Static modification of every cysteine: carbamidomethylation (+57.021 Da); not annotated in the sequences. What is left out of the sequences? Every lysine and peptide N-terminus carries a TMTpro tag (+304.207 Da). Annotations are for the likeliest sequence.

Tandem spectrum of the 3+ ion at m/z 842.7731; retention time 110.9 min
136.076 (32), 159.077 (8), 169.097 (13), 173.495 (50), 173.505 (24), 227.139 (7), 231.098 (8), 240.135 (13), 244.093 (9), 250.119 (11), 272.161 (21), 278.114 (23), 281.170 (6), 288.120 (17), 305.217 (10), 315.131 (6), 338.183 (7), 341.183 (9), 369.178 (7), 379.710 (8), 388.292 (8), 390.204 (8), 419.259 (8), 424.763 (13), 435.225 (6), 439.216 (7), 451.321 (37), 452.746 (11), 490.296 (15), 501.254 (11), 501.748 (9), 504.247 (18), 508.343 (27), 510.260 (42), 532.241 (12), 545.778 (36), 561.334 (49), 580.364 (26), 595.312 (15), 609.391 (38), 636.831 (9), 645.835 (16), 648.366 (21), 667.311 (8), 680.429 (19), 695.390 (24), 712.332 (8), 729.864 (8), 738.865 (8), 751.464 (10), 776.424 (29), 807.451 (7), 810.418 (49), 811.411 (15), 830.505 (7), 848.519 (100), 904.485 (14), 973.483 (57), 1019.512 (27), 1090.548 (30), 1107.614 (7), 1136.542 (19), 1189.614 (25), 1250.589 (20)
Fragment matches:
451.32: y1
508.34: y2
609.39: y3
680.43: y4
751.46: y5
848.52: y6
424.76: y6^2
1107.61: y9
419.26: b1
490.30: b2
561.33: b3
648.37: b4
776.42: b5
904.49: b6
1019.51: b7
1090.55: b8
1189.61: b9
830.51: y6-H2O
240.14: int(PAA)
272.16: int(AVT)
288.12: int(TEG)
315.13: int(QDA)
341.18: int(PAAT)
305.22: intact tag
Best candidate: NAASQQDAVTEGAMPAATGK (confidence 99%)
Mods: only the fixed ones
Calculated mass: 2525.3041 Da
Precursor error: -2.6 ppm
Share of listed intensity explained: 45%
Bonds covered: 16 of 19
Organism: Mus musculus
Observed mass: 2525.297 Da
Residues whose order the peaks leave open: T10-E11, G12-M14

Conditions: Taxonomy: Mus musculus. Peptides were generated by digestion with trypsin. Acquired on Orbitrap Fusion with HCD.